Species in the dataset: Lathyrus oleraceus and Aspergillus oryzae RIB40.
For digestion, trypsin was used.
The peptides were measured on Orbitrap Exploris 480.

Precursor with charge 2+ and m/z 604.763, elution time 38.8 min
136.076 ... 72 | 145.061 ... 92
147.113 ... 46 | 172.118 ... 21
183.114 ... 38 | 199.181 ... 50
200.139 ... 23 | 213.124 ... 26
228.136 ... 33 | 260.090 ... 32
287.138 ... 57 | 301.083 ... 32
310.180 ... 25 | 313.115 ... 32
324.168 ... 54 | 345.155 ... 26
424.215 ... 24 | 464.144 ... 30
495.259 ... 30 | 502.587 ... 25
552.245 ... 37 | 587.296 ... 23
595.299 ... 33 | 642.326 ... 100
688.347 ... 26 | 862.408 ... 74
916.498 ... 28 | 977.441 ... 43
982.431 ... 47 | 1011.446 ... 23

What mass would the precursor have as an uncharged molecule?
1207.511 Da, calculated as (m/z − 1.00728) × 2.

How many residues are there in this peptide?
A total of 11 residues.

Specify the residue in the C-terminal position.
Residue: lysine (K).

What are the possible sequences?
SGSDGYFANYK - 99%

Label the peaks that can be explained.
{"136.076": "imm. Y", "145.061": "b(2)", "147.113": "y(1)", "260.090": "GSD internal", "310.180": "y(2)", "495.259": "y(4)", "552.245": "y(10)-18^2", "642.326": "y(5)", "862.408": "y(7)", "977.441": "y(8)"}

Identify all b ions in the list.
b2.